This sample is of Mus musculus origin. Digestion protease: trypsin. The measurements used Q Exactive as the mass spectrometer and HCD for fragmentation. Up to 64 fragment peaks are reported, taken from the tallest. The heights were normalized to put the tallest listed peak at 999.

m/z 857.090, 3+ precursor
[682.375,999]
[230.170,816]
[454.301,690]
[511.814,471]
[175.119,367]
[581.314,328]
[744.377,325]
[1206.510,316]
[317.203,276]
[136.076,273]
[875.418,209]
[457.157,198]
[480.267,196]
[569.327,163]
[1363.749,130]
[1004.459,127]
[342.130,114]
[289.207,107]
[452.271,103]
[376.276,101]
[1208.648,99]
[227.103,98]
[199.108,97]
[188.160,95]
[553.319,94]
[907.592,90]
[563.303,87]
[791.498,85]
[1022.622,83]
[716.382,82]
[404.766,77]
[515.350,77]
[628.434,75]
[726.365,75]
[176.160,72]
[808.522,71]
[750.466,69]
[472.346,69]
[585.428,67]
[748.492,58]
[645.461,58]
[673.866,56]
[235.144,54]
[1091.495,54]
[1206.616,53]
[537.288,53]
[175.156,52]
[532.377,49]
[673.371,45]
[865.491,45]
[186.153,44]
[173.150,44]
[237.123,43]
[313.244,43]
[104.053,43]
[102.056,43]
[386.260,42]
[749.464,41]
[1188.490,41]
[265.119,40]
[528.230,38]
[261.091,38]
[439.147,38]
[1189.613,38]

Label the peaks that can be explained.
y1+ = 175.119, y2+ = 532.377, y3+ = 645.461, y4+ = 808.522, y4++ = 404.766, y5+ = 907.592, y5++ = 454.301, y6+ = 1022.622, y6++ = 511.814, y7++ = 569.327, y9+ = 1363.749, y9++ = 682.375, b1+ = 317.203, b2+ = 480.267, b3+ = 581.314, b4+ = 744.377, b5+ = 875.418, b6+ = 1004.459, b7+ = 1091.495, b8+ = 1206.510, y2-NH3+ = 515.350, y3-NH3+ = 628.434, y4-NH3+ = 791.498, y9-H2O++ = 673.371, y9-NH3++ = 673.866, b3-H2O+ = 563.303, b4-H2O+ = 726.365, a1+ = 289.207, a2+ = 452.271, a3+ = 553.319, a4+ = 716.382, int(PE-CO) = 199.108, int(PE) = 227.103, int(YT-CO) = 237.123, int(ME) = 261.091, int(YT) = 265.119, int(DPE) = 342.130, int(DPED) = 457.157, imm. E = 102.056, imm. M = 104.053, imm. Y = 136.076, intact tag = 230.170

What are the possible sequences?
[TMT6plex]-SYTYMESDPEDDVYLK[TMT6plex]R
Probability: 99%

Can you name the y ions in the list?
y1, y2, y3, y4, y5, y6, y7 and y9.

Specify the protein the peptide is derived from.
Large ribosomal subunit protein uL1m (Mrpl1, Q99N96), residues 79 to 95.

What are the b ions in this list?
b1, b2, b3, b4, b5, b6, b7 and b8.